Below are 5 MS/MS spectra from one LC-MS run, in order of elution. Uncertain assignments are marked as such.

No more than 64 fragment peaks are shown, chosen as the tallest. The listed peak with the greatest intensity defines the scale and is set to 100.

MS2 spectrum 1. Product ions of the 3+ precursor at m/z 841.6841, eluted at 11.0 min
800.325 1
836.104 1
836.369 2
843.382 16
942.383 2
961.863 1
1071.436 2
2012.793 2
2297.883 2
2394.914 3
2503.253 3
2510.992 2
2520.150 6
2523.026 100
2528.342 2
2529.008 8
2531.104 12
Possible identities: {"KPPYDQPC[+57.0215]DKETC[+57.0215]DC[+57.0215]DGYFK": 0.60}
Fragment assignments:
mz,ion
961.863,y15 2+
2297.883,y18 +PYD
2394.914,y19 +P
2523.026,parent

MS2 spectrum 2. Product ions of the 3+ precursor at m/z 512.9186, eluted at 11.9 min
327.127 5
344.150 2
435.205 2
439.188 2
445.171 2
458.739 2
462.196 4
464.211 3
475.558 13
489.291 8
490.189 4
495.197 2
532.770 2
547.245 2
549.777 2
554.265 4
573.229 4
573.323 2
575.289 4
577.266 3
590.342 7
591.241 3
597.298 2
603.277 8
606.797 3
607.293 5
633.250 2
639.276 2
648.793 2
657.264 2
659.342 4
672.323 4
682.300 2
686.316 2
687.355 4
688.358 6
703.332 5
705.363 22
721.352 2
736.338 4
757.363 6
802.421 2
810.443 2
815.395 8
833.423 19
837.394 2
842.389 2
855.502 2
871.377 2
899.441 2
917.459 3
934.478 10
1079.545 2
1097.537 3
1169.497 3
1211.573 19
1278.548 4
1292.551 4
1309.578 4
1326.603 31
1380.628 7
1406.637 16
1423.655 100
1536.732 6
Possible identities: {"LPDNYTQDTWRK": 0.99}
Fragment assignments:
mz,ion
489.291,y3 +WRK
590.342,y4 +T
705.363,y5 +D
833.423,y6 +Q
934.478,y7 +T
1097.537,y8 +Y
1211.573,y9 +N
1326.603,y10 +D
1423.655,y11 +P
603.277,b5
573.323,y4-NH3
687.355,y5-H2O
917.459,y7-NH3
458.739,y7-H2O 2+
1309.578,y10-NH3
1406.637,y11-NH3
703.332,y11-H2O 2+
686.316,b6-H2O
1536.732,parent
327.127,int(PDN)
490.189,int(PDNY)
591.241,int(PDNYT)

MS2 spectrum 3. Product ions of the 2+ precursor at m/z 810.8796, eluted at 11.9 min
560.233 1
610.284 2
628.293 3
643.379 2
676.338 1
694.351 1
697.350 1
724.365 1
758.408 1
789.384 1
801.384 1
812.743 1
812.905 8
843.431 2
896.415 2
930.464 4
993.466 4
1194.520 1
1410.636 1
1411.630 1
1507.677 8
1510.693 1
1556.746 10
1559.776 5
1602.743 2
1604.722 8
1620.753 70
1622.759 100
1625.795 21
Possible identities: {"LPESSNPGDLTM[+15.9949]TSR": 0.90}
Fragment assignments:
mz,ion
724.365,y6
896.415,y8 +GD
993.466,y9 +P
1507.677,y14
628.293,b6
610.284,b6-H2O
1620.753,parent

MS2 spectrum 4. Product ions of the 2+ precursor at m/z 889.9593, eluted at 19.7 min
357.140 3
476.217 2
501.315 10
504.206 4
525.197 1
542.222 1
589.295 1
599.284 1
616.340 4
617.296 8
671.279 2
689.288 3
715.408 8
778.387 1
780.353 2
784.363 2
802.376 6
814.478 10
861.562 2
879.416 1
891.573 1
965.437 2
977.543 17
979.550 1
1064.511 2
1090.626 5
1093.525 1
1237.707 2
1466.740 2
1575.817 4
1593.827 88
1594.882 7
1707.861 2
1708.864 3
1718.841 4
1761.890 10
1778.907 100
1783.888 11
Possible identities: {"ANPGSDFIYVVDTRPK": 0.99}
Fragment assignments:
mz,ion
501.315,y4
616.340,y5 +D
715.408,y6 +V
814.478,y7 +V
977.543,y8 +Y
1090.626,y9 +I
1237.707,y10 +F
1593.827,y14
1707.861,y15 +N
542.222,b6
689.288,b7 +F
802.376,b8 +I
965.437,b9 +Y
1064.511,b10 +V
1575.817,y14-H2O
525.197,b6-NH3
671.279,b7-H2O
784.363,b8-H2O
1778.907,parent
357.140,int(PGSD)
504.206,int(PGSDF)
617.296,int(PGSDFI)
1708.864,y15 isotope

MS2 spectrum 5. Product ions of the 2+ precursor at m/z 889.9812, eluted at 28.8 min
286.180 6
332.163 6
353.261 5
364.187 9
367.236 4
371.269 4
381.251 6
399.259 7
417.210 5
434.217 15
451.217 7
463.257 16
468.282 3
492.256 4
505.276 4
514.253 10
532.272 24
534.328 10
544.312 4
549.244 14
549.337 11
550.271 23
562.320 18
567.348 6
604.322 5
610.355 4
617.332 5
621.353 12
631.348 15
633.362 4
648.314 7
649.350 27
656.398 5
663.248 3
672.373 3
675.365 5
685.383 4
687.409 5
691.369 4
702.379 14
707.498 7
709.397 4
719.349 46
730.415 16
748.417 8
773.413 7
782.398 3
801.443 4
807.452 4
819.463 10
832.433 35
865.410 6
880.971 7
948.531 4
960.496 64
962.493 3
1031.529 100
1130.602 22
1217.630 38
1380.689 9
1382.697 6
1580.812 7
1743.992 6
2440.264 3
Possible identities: {"VVSLYSVAAGLAVDC[+57.0215]VR": 0.99}
Fragment assignments:
mz,ion
434.217,y3 +C[+57.0215]VR
549.244,y4 +D
648.314,y5 +V
719.349,y6 +A
832.433,y7 +L
960.496,y9 +AG
1031.529,y10 +A
1130.602,y11 +V
1217.630,y12 +S
1380.689,y13 +Y
1580.812,y15 +SL
286.180,b3 +VVS
399.259,b4 +L
562.320,b5 +Y
649.350,b6 +S
748.417,b7 +V
819.463,b8 +A
782.398,y15-NH3 2+
381.251,b4-H2O
544.312,b5-H2O
631.348,b6-H2O
730.415,b7-H2O
801.443,b8-H2O
534.328,a5
880.971,parent-H2O 2+
364.187,int(SLY)
451.217,int(SLYS)
463.257,int(VSLY)

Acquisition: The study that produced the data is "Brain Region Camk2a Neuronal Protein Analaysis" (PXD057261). Organism: Mus musculus. Recorded for this sample: extract: BONCAT-labelled protein enrichment (DBCO beads). The proteins were cleaved with trypsin. For these measurements the instrument was timsTOF Pro.